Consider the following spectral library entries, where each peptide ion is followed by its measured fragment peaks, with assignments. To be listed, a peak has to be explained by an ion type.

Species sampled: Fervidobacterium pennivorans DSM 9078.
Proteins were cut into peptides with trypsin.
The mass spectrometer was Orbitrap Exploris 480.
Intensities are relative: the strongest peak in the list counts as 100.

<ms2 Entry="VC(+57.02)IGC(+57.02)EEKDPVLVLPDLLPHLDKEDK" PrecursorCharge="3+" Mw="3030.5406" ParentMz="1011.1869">
<mz_array>129.102 147.113 185.165 197.128 213.087 213.160 232.112 235.120 260.106 262.139 310.213 326.171 373.187 439.258 463.231 491.254 519.278 594.755 634.307 644.289 700.830 710.378 719.278 747.381 750.365 766.923 884.438 963.487 981.499 1091.446 1094.598 1207.679 1287.570 1400.650 1419.749 1499.724 1532.836 1612.811 1631.905</mz_array>
<intensity_array>17 8 8 6 15 12 7 6 31 5 6 25 7 10 6 9 7 17 5 24 28 27 7 7 11 9 6 7 83 24 11 9 17 19 100 14 13 14 7</intensity_array>
<ion>"y1-H2O" "y1" "internal-VL-CO" "internal-PV" "internal-DP" "internal-VL" "a2" "internal-PH" "b2" "y2" "internal-PVL" "internal-LPD" "b3" "internal-LPDL" "internal-PHLD" "y8²⁺" "y4" "b10²⁺" "y5" "b11²⁺" "b12²⁺" "y12²⁺" "b6" "y6" "b13²⁺" "y13²⁺" "y7" "y8-H2O" "y8" "b9" "y9" "y10" "b11" "b12" "y12" "b13" "y13" "b14" "y14"</ion>
</ms2>
Posterior probability: 99%

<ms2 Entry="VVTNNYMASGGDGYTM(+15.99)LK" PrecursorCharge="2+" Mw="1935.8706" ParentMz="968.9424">
<mz_array>136.075 147.113 171.149 199.144 201.123 216.098 229.094 250.120 260.197 278.113 282.181 300.191 330.141 392.155 407.232 444.281 493.204 508.282 511.251 528.280 664.362 674.308 691.331 728.365 843.386 893.431 900.415 957.439 980.465 1044.467 1051.504 1115.503 1182.544 1228.536 1246.543 1345.615 1409.602 1523.661 1637.670</mz_array>
<intensity_array>39 12 64 55 12 43 22 9 14 10 9 14 30 18 19 15 27 33 32 15 32 25 16 39 9 36 18 57 64 82 69 100 61 12 89 22 33 18 10</intensity_array>
<ion>"imm Y" "y1" "a2" "b2" "internal-VT" "internal-TN" "internal-NN" "internal-NY-CO" "y2" "internal-NY" "b3-H2O" "b3" "internal-TNN" "internal-NNY" "y3" "y4-CH4SO" "internal-TNNY" "y4" "b5-NH3" "b5" "y6-CH4SO" "b6-NH3" "b6" "y6" "y7" "b8" "y8" "y9" "b9" "y10" "y11-CH4SO" "y11" "y12-CH4SO" "y12-H2O" "y12" "y13-CH4SO" "y13" "y14" "y15"</ion>
</ms2>
Posterior probability: 99%

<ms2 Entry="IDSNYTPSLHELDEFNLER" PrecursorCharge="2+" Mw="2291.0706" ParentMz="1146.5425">
<mz_array>136.075 175.119 202.082 229.118 265.118 278.112 304.160 316.153 317.109 365.145 412.184 417.246 430.193 435.235 480.171 531.296 565.265 593.255 651.308 676.291 678.365 694.302 790.888 791.380 799.893 807.398 850.416 922.424 1023.980 1032.490 1035.508 1090.010 1128.534 1137.539 1138.034 1164.553 1257.575 1301.610 1414.697 1485.691 1501.729 1580.772 1581.751 1598.780 1699.837</mz_array>
<intensity_array>4 16 8 7 4 3 3 3 6 5 6 3 8 3 7 4 7 7 9 6 10 6 3 4 39 27 12 14 5 11 19 4 7 9 16 28 5 43 10 4 11 4 6 100 18</intensity_array>
<ion>"imm Y" "y1" "internal-SN" "b2" "internal-YT" "internal-NY" "y2" "b3" "internal-DSN" "internal-SNY" "b4-H2O" "y3" "b4" "internal-PSLH" "internal-DSNY" "y4" "a5" "b5" "y10²⁺" "b6-H2O" "y5" "b6" "y13-H2O²⁺" "y13-NH3²⁺" "y13²⁺" "y6" "y14²⁺" "y7" "y17-NH3²⁺" "y17²⁺" "y8" "y18²⁺" "b10" "precursor-H2O²⁺" "precursor-NH3²⁺" "y9" "b11" "y10" "y11" "b13" "y12" "y13-H2O" "y13-NH3" "y13" "y14"</ion>
</ms2>
Posterior probability: 99%

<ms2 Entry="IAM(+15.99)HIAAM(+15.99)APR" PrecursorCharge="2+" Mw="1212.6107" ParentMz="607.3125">
<mz_array>157.134 175.119 185.128 255.146 272.172 332.163 343.206 398.184 405.226 409.734 441.228 441.734 469.222 483.253 515.251 518.310 518.773 550.771 554.312 561.283 568.320 575.313 582.309 632.317 681.403 745.402 818.463 882.461 965.492</mz_array>
<intensity_array>12 15 27 12 11 19 8 7 20 17 26 45 27 27 20 12 23 17 15 23 68 72 16 100 39 63 37 37 8</intensity_array>
<ion>"a2" "y1" "b2" "y2-NH3" "y2" "b3" "y3" "internal-M(+15.99)HI" "b4-CH4SO" "y8-CH4SO²⁺" "a4" "y8²⁺" "b4" "y9-CH4SO²⁺" "y9²⁺" "b5-CH4SO" "y10-CH4SO²⁺" "y10²⁺" "a5" "y5" "y6-CH4SO" "precursor-CH4SO²⁺" "b5" "y6" "y7-CH4SO" "y7" "y8-CH4SO" "y8" "y9-CH4SO"</ion>
</ms2>
Posterior probability: 99%